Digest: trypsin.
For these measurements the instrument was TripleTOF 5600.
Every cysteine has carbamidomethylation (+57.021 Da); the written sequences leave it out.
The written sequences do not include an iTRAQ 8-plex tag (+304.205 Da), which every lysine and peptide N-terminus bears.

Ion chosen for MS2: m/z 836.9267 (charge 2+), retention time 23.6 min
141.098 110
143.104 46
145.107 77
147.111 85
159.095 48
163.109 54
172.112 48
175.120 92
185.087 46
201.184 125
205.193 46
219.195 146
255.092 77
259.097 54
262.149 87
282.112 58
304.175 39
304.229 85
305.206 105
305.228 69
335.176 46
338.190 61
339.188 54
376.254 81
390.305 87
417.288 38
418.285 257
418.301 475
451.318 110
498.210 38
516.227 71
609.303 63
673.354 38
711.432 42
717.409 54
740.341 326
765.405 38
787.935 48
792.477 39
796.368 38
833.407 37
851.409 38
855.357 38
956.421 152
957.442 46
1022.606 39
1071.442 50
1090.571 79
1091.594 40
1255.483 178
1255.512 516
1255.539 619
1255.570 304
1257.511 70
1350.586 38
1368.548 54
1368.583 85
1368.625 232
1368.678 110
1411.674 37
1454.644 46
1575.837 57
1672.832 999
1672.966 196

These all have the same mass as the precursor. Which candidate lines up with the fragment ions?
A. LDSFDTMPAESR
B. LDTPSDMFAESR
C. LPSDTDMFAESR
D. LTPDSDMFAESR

Choice C, LPSDTDMFAESR.

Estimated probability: 99%
Fragment matches: 175.120 [y1 +R], 262.149 [y2 +S], 609.303 [y5 +FAE], 740.341 [y6 +M], 855.357 [y7 +D], 956.421 [y8 +T], 1071.442 [y9 +D], 1255.539 [y11 +PS], 418.301 [b1 +L], 717.409 [b4 +PSD], 1411.674 [b10], 390.305 [a1]